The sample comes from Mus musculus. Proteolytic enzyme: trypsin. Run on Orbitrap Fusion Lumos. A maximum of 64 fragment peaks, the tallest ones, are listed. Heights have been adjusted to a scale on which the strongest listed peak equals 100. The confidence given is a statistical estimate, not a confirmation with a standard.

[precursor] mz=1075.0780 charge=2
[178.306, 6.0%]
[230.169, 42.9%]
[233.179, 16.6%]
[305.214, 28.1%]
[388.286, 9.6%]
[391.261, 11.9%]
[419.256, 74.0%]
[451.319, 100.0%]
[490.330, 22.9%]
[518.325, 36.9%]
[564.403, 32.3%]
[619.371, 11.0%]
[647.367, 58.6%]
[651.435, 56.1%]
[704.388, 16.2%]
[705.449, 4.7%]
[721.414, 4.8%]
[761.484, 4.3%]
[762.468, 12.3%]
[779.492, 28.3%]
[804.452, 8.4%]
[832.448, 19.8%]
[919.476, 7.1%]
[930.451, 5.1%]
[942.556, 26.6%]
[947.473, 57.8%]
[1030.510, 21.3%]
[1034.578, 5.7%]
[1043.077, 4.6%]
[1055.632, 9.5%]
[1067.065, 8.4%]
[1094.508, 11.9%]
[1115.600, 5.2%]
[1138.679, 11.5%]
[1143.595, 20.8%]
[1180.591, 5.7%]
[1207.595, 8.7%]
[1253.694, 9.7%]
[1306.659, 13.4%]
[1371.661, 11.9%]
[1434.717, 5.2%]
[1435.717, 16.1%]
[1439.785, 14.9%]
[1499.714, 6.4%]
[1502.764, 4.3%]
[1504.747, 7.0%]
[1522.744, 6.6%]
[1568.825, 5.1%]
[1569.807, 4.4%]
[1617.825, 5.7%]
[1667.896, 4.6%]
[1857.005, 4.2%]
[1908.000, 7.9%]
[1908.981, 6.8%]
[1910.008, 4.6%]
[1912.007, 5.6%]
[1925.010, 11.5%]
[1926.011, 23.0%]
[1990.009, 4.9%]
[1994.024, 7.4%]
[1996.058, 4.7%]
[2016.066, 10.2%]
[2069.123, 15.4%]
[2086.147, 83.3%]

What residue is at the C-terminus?
The residue is lysine (K).

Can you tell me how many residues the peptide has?
13 residues long.

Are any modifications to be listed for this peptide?
Yes, it carries a TMTpro tag on the N-terminus, oxidation on M7 and a TMTpro tag on K13.

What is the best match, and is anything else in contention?
[TMTpro]-NVEGQDM[Oxidation]LYQSLK[TMTpro] (99%)

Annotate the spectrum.
intact tag = 305.214, a1 = 391.261, b1 = 419.256, y1 = 451.319, a2 = 490.330, b2 = 518.325, y2 = 564.403, a3 = 619.371, b3 = 647.367, y3 = 651.435, b4 = 704.388, y4-H2O = 761.484, y4-NH3 = 762.468, y4 = 779.492, a5 = 804.452, b5 = 832.448, a6 = 919.476, b6-NH3 = 930.451, y5 = 942.556, b6 = 947.473, b7-CH4SO = 1030.510, precursor-CH4SO^2 = 1043.077, y6 = 1055.632, b7 = 1094.508, y7-CH4SO = 1138.679, b8-CH4SO = 1143.595, b8 = 1207.595, b9-CH4SO = 1306.659, b10-CH4SO = 1434.717

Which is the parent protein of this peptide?
AP-1 complex subunit beta-1 (Ap1b1, O35643), residues 886 to 898 (other genes whose proteins hold it: 1).

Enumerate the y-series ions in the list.
y1, y2, y3, y4, y5 and y6.